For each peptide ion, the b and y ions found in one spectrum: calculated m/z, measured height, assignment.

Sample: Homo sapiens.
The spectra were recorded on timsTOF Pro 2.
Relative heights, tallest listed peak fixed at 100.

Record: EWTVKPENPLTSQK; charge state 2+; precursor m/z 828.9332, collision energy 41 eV
mz:316.129 int:35 [b2]; mz:417.177 int:56 [b3]
mz:463.251 int:54 [y4]; mz:576.335 int:58 [y5]
mz:644.340 int:48 [b5]; mz:673.388 int:54 [y6]
mz:984.479 int:30 [b8]; mz:1013.526 int:100 [y9]
mz:1141.621 int:55 [y10]; mz:1341.737 int:36 [y12]

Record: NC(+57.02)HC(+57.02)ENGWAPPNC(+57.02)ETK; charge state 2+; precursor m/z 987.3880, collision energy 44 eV
mz:275.081 int:64 [b2]; mz:537.234 int:61 [y4]
mz:572.170 int:84 [b4]; mz:651.277 int:66 [y5]
mz:701.213 int:53 [b5]; mz:748.329 int:80 [y6]
mz:815.256 int:72 [b6]; mz:845.382 int:100 [y7]
mz:916.419 int:41 [y8]; mz:1129.394 int:68 [b9]
mz:1159.520 int:97 [y10]; mz:1273.563 int:8 [y11]
mz:1402.606 int:40 [y12]

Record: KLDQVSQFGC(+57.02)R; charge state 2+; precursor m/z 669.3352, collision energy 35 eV
mz:335.150 int:34 [y2]; mz:357.213 int:50 [b3]
mz:485.272 int:30 [b4]; mz:539.240 int:31 [y4]
mz:584.340 int:37 [b5]; mz:667.298 int:25 [y5]
mz:754.330 int:100 [y6]; mz:799.431 int:48 [b7]
mz:853.398 int:24 [y7]; mz:981.457 int:70 [y8]
mz:1096.484 int:54 [y9]; mz:1209.568 int:23 [y10]

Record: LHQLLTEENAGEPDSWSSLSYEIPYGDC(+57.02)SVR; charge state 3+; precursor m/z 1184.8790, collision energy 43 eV
mz:379.209 int:100 [b3]; mz:477.211 int:17 [y8++]
mz:521.250 int:58 [y4]; mz:533.753 int:66 [y9++]
mz:603.809 int:62 [b11++]; mz:636.277 int:39 [y5]
mz:693.298 int:40 [y6]; mz:706.425 int:68 [b6]
mz:835.467 int:28 [b7]; mz:910.926 int:41 [b16++]
mz:953.415 int:83 [y8]; mz:954.442 int:38 [b17++]
mz:997.958 int:38 [b18++]; mz:1003.452 int:42 [y17++]
mz:1066.499 int:22 [y9]; mz:1078.553 int:29 [b9]
mz:1098.016 int:45 [b20++]; mz:1195.541 int:5 [y10]
mz:1206.611 int:27 [b11]; mz:1244.069 int:68 [b22++]
mz:1300.611 int:59 [b23++]; mz:1335.654 int:22 [b12]
mz:1358.604 int:28 [y11]; mz:1359.585 int:23 [y24++]
mz:1445.637 int:19 [y12]

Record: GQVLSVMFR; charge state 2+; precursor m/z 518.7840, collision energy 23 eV
mz:285.156 int:100 [b3]; mz:398.240 int:67 [b4]
mz:453.228 int:41 [y3]; mz:485.272 int:15 [b5]
mz:639.328 int:51 [y5]; mz:752.412 int:50 [y6]
mz:851.481 int:40 [y7]; mz:862.449 int:54 [b8]

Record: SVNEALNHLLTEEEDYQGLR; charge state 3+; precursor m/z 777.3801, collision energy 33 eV
mz:345.224 int:56 [y3]; mz:433.212 int:81 [b8++]
mz:473.283 int:68 [y4]; mz:489.754 int:100 [b9++]
mz:501.230 int:71 [b5]; mz:614.314 int:34 [b6]
mz:620.278 int:76 [y10++]; mz:636.346 int:54 [y5]
mz:725.862 int:86 [b13++]; mz:751.373 int:65 [y6]
mz:790.384 int:63 [b14++]; mz:865.416 int:30 [b8]
mz:880.416 int:40 [y7]; mz:915.455 int:59 [y15++]
mz:950.974 int:56 [y16++]; mz:1009.458 int:46 [y8]
mz:1015.495 int:77 [y17++]; mz:1072.516 int:91 [y18++]
mz:1091.584 int:23 [b10]; mz:1138.501 int:55 [y9]
mz:1192.632 int:17 [b11]; mz:1239.549 int:35 [y10]

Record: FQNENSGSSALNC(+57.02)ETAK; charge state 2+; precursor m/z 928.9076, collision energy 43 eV
mz:390.177 int:87 [b3]; mz:448.240 int:88 [y4]
mz:519.220 int:57 [b4]; mz:608.271 int:62 [y5]
mz:722.314 int:78 [y6]; mz:835.398 int:100 [y7]

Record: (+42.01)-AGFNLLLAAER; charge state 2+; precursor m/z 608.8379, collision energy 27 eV
mz:446.236 int:100 [y4]; mz:545.272 int:96 [b5]
mz:559.320 int:37 [y5]; mz:658.356 int:77 [b6]
mz:672.404 int:32 [y6]; mz:771.440 int:45 [b7]
mz:1042.557 int:6 [b10]

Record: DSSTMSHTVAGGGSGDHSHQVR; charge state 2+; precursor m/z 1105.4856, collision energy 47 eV
mz:402.246 int:74 [y3]; mz:539.305 int:87 [y4]
mz:746.277 int:37 [b7]; mz:763.396 int:100 [y6]
mz:946.393 int:58 [b9]; mz:1017.431 int:29 [b10]
mz:1022.476 int:34 [y9]; mz:1074.452 int:49 [b11]
mz:1079.498 int:24 [y10]; mz:1136.519 int:22 [y11]
mz:1264.578 int:40 [y13]; mz:1464.694 int:33 [y15]

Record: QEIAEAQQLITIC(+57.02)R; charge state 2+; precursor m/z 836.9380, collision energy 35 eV
mz:335.150 int:98 [y2]; mz:371.193 int:73 [b3]
mz:442.230 int:91 [b4]; mz:448.234 int:80 [y3]
mz:571.272 int:45 [b5]; mz:642.309 int:100 [b6]
mz:662.365 int:58 [y5]; mz:775.449 int:85 [y6]
mz:898.427 int:82 [b8]; mz:903.508 int:75 [y7]
mz:1031.567 int:66 [y8]; mz:1102.604 int:40 [y9]

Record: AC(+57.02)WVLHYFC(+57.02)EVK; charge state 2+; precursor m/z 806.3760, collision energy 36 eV
mz:232.075 int:29 [b2]; mz:246.181 int:34 [y2]
mz:375.224 int:36 [y3]; mz:418.154 int:61 [b3]
mz:517.223 int:45 [b4]; mz:535.254 int:36 [y4]
mz:630.307 int:36 [b5]; mz:682.323 int:46 [y5]
mz:767.366 int:46 [b6]; mz:845.386 int:31 [y6]
mz:930.429 int:17 [b7]; mz:982.445 int:100 [y7]
mz:1077.497 int:33 [b8]; mz:1095.529 int:49 [y8]
mz:1194.598 int:26 [y9]; mz:1237.528 int:18 [b9]
mz:1366.571 int:23 [b10]; mz:1380.677 int:17 [y10]
mz:1465.639 int:25 [b11]

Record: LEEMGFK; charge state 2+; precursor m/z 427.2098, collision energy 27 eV
mz:243.134 int:21 [b2]; mz:294.181 int:21 [y2]
mz:351.203 int:33 [y3]; mz:482.243 int:32 [y4]
mz:560.238 int:19 [b5]; mz:611.286 int:88 [y5]
mz:740.328 int:100 [y6]

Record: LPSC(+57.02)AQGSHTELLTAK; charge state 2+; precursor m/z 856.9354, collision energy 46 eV
mz:432.282 int:80 [y4]; mz:545.366 int:42 [y5]
mz:657.302 int:65 [b6]; mz:674.408 int:33 [y6]
mz:775.456 int:100 [y7]; mz:801.356 int:60 [b8]
mz:912.515 int:41 [y8]; mz:938.415 int:64 [b9]
mz:1039.463 int:36 [b10]; mz:1056.568 int:39 [y10]
mz:1168.505 int:81 [b11]; mz:1184.627 int:24 [y11]
mz:1255.664 int:23 [y12]; mz:1281.589 int:29 [b12]
mz:1415.695 int:26 [y13]

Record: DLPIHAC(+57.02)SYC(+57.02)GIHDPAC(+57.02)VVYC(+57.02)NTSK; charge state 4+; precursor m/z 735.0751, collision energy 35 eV
mz:326.171 int:47 [b3]; mz:335.193 int:30 [y3]
mz:386.668 int:47 [y6++]; mz:576.314 int:27 [b5]
mz:609.258 int:42 [b10++]; mz:609.266 int:37 [y5]
mz:647.351 int:14 [b6]; mz:707.310 int:28 [y12++]
mz:772.329 int:100 [y6]; mz:775.840 int:40 [y13++]
mz:820.353 int:93 [b14++]; mz:871.398 int:20 [y7]
mz:904.398 int:38 [b16++]; mz:970.466 int:28 [y8]
mz:984.414 int:41 [b17++]; mz:1033.948 int:32 [b18++]
mz:1130.497 int:28 [y9]; mz:1387.613 int:20 [b12]